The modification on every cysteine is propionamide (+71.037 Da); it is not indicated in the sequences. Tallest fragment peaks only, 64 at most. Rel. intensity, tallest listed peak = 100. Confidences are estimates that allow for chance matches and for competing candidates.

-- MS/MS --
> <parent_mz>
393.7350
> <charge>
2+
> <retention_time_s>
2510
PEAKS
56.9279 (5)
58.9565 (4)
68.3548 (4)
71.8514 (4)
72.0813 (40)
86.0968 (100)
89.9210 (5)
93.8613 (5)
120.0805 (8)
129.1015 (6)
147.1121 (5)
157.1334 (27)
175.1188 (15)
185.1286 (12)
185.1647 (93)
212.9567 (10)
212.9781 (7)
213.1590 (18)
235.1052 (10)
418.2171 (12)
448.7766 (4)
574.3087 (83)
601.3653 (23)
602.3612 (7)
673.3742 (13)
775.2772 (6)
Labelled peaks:
175.1188: y1 +R
418.2171: y3 +GW
574.3087: y5 +GV
673.3742: y6 +V
213.1590: b2 +LV
185.1647: a2
72.0813: V immonium
86.0968: L/I immonium
Candidate sequences:
  LVGVGWR (90%)
Mods: none
Molecular formula: C37H59N11O8
Theoretical neutral mass: 785.4548 Da
Intensity explained: 71%
Backbone bonds with an ion: 4 of 6
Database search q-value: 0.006
Protein: COMM domain-containing protein 4 (COMMD4, Q5E9V6)
Protein positions: 131-137
Neutral mass: 785.455 Da
Stretches of unproven order: G3-V4, G5-W6

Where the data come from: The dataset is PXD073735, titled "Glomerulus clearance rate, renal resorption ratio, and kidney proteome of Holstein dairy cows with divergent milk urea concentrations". The sample is from Bos taurus. Experimental condition: strain: German Holstein; material: kidney cortex and medulla; medium: total mixed ration, 15% crude protein. For digestion, trypsin was used. Data acquired on Q Exactive HF.